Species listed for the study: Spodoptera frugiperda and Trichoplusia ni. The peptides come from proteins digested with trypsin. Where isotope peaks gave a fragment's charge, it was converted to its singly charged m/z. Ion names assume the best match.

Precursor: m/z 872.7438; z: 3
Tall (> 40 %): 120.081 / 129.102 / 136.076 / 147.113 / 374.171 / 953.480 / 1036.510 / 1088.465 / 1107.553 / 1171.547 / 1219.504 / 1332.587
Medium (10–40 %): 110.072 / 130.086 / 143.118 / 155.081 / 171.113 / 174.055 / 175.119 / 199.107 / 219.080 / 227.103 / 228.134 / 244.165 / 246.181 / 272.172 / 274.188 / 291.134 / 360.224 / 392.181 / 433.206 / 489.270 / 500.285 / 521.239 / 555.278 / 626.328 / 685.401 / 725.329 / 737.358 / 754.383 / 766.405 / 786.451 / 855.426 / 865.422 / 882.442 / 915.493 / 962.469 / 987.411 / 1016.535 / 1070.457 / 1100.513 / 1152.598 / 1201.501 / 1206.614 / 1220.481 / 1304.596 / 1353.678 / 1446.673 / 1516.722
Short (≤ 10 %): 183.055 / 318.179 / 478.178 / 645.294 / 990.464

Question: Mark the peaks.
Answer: 147.113 y1; 246.181 y2; 360.224 y4; 489.270 y5; 626.328 y6; 754.383 y7; 882.442 y8; 953.480 y9; 1100.513 y10; 1171.547 y11; 987.411 b8; 1088.465 b9; 1219.504 b10; 1332.587 b11; 1516.722 b13; 129.102 y1-H2O; 130.086 y1-NH3; 737.358 y7-NH3; 865.422 y8-NH3; 1107.553 y11-CH4SO; 1070.457 b9-H2O; 1201.501 b10-H2O; 1304.596 a11; 199.107 internal PE-CO; 219.080 internal AM[Oxidation]; 227.103 internal PE; 110.072 immonium H; 120.081 immonium F

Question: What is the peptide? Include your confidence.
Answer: [Acetyl]-ANDPERFDTMLLAM[Oxidation]AQQHEGGVK
Probability: 99%

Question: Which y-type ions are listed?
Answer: y1, y2, y4, y5, y6, y7, y8, y9, y10 and y11.

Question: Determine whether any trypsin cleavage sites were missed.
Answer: The number of missed sites is 1: after R6.

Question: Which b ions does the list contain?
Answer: b8, b9, b10, b11 and b13.